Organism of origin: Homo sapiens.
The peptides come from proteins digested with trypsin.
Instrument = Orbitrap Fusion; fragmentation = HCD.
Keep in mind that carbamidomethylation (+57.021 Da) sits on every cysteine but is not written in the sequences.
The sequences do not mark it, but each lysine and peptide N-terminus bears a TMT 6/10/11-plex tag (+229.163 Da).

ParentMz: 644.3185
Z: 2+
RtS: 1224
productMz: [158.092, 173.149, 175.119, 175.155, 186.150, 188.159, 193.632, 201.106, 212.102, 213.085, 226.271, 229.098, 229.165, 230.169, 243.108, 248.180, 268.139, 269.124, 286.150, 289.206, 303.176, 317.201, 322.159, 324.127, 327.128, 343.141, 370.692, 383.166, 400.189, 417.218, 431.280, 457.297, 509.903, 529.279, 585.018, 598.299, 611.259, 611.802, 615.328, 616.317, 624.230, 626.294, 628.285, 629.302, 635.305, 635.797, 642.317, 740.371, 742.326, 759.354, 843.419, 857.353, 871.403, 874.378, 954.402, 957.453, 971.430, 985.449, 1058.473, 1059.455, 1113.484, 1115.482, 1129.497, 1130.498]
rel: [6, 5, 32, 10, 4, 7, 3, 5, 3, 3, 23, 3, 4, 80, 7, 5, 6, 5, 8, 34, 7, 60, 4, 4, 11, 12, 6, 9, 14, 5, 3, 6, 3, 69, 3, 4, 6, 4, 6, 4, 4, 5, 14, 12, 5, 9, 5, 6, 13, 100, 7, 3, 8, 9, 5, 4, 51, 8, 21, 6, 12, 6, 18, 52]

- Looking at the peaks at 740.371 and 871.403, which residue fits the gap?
  A gap of 131.032 fits methionine (M), residue mass 131.040.

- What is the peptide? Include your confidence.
    SPDNPMNQR (very strong, 99%)

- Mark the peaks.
  175.12 -> y1, 303.18 -> y2, 417.22 -> y3, 759.35 -> y6, 874.38 -> y7, 971.43 -> y8, 317.20 -> b1, 529.28 -> b3, 740.37 -> b5, 871.40 -> b6, 985.45 -> b7, 158.09 -> y1-NH3, 286.15 -> y2-NH3, 400.19 -> y3-NH3, 628.29 -> y5-NH3, 742.33 -> y6-NH3, 857.35 -> y7-NH3, 954.40 -> y8-NH3, 626.29 -> b4-NH3, 289.21 -> a1, 843.42 -> a6, 635.31 -> precursor-H2O^2, 635.80 -> precursor-NH3^2, 201.11 -> PM-CO internal, 212.10 -> NP internal, 213.09 -> PD internal, 229.10 -> PM internal, 243.11 -> NQ internal, 327.13 -> PDN internal, 343.14 -> NPM internal, 230.17 -> whole tag